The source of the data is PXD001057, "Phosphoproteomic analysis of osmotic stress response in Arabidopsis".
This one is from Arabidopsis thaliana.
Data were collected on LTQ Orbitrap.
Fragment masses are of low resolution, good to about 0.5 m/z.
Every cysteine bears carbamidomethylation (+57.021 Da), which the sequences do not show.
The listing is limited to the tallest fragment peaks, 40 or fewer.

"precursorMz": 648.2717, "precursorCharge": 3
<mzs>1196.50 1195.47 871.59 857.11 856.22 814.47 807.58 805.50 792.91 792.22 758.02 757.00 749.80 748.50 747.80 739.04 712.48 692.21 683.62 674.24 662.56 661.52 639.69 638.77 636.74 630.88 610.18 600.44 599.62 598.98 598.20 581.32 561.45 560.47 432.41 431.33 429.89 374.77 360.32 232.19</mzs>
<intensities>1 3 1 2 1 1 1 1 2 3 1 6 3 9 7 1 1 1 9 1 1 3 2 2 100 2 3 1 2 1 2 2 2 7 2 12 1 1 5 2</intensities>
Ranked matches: unknown
Observed mass: 1941.793 Da